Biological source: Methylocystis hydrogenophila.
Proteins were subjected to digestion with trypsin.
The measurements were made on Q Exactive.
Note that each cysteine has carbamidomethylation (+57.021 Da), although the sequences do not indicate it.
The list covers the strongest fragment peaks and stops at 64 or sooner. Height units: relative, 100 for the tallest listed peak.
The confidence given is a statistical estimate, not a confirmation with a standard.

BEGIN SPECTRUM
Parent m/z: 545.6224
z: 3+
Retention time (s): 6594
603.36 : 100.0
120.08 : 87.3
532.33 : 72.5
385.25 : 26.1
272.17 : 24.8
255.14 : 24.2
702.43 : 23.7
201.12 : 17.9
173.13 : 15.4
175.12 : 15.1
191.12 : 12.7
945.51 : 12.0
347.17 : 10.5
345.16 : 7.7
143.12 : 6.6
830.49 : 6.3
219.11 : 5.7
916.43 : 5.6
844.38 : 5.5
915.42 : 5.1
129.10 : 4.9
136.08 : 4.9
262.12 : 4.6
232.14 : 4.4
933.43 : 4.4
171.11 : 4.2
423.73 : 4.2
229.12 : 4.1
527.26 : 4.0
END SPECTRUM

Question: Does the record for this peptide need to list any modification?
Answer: No modification to report.

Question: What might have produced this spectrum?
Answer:
  GGFTVDLDGAVAFLPR (near certain)

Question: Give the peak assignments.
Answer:
175.12: y1
272.17: y2
385.25: y3
532.33: y4
603.36: y5
702.43: y6
830.49: y8
945.51: y9
262.12: b3
933.43: b10
255.14: y2-NH3
345.16: b4-H2O
844.38: b9-H2O
915.42: b10-H2O
143.12: internal AV-CO
171.11: internal AV
173.13: internal TV-CO
191.12: internal AF-CO
201.12: internal TV
219.11: internal AF
229.12: internal DL
120.08: Imm-F

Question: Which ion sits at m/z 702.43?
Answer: That peak, m/z 702.43, is y6: the last 6 residues (VAFLPR), charge 1+.